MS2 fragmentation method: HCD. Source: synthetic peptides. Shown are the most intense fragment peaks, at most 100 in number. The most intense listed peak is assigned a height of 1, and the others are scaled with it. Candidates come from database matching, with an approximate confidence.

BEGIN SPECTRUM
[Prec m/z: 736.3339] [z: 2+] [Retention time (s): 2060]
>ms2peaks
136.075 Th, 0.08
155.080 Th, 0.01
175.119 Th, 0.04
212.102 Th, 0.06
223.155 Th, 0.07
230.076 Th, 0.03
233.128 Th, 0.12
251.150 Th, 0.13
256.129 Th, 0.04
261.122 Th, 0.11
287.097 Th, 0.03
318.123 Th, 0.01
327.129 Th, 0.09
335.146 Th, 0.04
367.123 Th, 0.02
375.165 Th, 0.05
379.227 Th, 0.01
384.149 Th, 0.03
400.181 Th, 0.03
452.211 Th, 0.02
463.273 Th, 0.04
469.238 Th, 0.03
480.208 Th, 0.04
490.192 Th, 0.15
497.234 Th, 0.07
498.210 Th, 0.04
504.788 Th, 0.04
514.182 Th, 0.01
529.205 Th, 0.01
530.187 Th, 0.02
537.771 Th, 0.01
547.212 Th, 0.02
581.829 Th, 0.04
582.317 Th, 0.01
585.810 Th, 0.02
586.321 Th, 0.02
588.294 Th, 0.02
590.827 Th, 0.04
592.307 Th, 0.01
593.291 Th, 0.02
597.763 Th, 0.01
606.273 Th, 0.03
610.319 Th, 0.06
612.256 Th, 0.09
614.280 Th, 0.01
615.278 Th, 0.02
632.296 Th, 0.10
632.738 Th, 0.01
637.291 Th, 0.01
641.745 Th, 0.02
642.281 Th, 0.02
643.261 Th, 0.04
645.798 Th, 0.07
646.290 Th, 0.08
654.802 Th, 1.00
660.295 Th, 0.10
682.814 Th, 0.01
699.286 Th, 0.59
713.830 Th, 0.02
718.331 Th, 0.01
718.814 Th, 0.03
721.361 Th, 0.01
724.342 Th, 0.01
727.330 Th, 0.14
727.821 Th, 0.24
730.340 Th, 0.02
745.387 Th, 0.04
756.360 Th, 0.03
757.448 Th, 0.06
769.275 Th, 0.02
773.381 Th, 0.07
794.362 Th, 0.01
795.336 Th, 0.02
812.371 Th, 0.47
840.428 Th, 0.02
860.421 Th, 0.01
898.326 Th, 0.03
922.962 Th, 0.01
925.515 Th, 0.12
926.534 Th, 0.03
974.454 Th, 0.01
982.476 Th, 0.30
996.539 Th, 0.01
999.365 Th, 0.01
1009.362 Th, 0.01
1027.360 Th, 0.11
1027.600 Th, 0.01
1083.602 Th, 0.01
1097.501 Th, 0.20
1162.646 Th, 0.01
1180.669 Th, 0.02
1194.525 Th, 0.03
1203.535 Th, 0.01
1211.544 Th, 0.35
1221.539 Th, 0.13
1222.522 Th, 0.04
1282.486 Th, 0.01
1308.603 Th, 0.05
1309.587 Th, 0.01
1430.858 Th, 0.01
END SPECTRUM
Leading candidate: YPNDGLISNYC(cam)R 99%
Mods: carbamidomethylation on C11
Formula: C63H94N18O21S
Calculated mass: 1470.6562 Da
Explained intensity: 75%
Backbone bonds with an ion: 11 of 11
Measured neutral mass: 1470.653 Da
What each peak is:
175.119,y(1)
335.146,y(2)
498.210,y(3)
612.256,y(4)
699.286,y(5)
812.371,y(6)
982.476,y(8)
1097.501,y(9)
1211.544,y(10)
606.273,y(10)++
1308.603,y(11)
654.802,y(11)++
261.122,b(2)
375.165,b(3)
490.192,b(4)
547.212,b(5)
660.295,b(6)
773.381,b(7)
860.421,b(8)
974.454,b(9)
318.123,y(2)-NH3
794.362,y(6)-H2O
795.336,y(6)-NH3
1194.525,y(10)-NH3
597.763,y(10)-NH3++
645.798,y(11)-H2O++
646.290,y(11)-NH3++
529.205,b(5)-H2O
530.187,b(5)-NH3
642.281,b(6)-H2O
756.360,b(7)-NH3
233.128,a(2)
745.387,a(7)
727.330,parent-H2O++
727.821,parent-NH3++
212.102,int. PN
230.076,int. ND
287.097,int. NDG
327.129,int. PND
384.149,int. PNDG
400.181,int. NDGL
497.234,int. PNDGL
610.319,int. PNDGLI
136.075,imm. Y